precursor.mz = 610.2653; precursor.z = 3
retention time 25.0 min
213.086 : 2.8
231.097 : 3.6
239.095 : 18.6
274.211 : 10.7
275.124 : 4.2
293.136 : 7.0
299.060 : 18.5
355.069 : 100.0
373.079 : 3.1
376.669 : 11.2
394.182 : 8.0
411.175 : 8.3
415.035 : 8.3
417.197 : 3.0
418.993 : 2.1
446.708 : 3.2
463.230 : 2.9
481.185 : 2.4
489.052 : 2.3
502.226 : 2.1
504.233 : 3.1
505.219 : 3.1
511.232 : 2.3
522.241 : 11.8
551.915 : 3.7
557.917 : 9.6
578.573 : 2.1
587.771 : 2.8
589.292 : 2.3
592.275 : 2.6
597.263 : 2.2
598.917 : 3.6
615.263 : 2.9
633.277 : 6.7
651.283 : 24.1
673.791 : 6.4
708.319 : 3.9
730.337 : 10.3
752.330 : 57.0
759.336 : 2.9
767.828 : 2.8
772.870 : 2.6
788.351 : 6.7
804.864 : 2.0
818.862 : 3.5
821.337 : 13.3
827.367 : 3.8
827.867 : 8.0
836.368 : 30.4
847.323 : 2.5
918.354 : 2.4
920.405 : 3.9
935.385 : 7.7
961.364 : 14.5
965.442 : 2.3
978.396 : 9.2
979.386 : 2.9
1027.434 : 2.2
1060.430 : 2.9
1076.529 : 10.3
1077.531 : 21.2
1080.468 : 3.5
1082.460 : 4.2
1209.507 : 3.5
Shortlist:
#1 (carb)-NPDLHEDNVTEQTHH - 99%
Mods: carbamylation on the N-terminus; Backbone bonds with an ion: 12 of 14; Source protein: SWI/SNF complex subunit SMARCC2 (SMARCC2, Q8TAQ2); Location: 409-423; Stretches of unproven order: P2-D3
Peaks accounted for:
752.330	y(6)
836.368	y(14)(2+)
651.283	y(5)
961.364	b(8)-NH3
522.241	y(4)
376.669	y(6)(2+)
730.337	y(12)(2+)
557.917	y(14)(3+)
978.396	b(8)
394.182	y(3)
293.136	y(2)
633.277	y(5)-H2O
673.791	y(11)(2+)
275.124	y(2)-H2O
827.367	y(14)-H2O(2+)
231.097	int TE
1209.507	y(10)
1080.468	y(9)
505.219	y(4)-NH3
504.233	y(4)-H2O
417.197	y(7)-H2O(2+)
463.230	int PDLH
1060.430	b(9)-NH3
213.086	int PD
592.275	int PDLHE
847.323	b(7)-NH3
481.185	b(8)-NH3(2+)
965.442	y(8)

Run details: Source species: Homo sapiens. Experimental condition: strain: BT-474; material: cultured breast cancer cells; extract: full proteome, hydrophilic strong anion exchange fractionation; fraction: 22. Fragmentation: HCD.